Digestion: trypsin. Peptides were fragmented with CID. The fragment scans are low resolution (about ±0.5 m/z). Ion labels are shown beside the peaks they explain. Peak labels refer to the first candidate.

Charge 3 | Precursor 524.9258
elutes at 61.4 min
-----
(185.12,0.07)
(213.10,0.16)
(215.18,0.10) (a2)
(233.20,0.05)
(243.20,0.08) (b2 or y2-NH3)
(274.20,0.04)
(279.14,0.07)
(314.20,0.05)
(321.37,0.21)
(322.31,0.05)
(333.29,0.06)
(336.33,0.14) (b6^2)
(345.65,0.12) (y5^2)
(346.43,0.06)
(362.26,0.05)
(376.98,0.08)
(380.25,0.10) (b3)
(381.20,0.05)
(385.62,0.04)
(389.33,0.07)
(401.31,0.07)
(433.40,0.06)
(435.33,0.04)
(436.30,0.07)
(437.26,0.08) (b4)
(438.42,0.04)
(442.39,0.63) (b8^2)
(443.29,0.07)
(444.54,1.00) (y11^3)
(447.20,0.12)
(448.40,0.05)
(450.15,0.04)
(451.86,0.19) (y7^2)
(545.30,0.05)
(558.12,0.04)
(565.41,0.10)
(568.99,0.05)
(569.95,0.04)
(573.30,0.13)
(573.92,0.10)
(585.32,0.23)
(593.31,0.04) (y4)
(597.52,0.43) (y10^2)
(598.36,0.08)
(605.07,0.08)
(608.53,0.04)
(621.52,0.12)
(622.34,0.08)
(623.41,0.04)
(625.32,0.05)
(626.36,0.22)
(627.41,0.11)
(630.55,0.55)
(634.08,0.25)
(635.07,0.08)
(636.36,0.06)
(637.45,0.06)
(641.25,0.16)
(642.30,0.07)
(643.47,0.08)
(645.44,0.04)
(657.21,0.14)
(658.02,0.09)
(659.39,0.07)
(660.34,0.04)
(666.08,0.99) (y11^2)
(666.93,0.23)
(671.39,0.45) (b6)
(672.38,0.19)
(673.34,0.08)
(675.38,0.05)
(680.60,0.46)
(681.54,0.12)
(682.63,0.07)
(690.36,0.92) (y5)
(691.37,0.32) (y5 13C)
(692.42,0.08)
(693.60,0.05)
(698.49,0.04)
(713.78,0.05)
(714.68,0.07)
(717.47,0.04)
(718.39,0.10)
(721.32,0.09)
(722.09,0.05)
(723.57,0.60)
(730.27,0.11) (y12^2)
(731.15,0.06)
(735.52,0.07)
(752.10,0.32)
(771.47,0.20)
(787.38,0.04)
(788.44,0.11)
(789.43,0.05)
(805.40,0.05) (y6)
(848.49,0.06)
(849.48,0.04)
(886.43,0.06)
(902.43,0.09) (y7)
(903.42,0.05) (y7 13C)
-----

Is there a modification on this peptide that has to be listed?
Yes, specifically oxidation on M11.

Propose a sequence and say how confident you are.
LEHGPHPDPWM[Oxidation]LK
Match probability: 0.99

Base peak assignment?
It is y11^3 at m/z 444.54: the last 11 residues (HGPHPDPWMLK), charge 3+.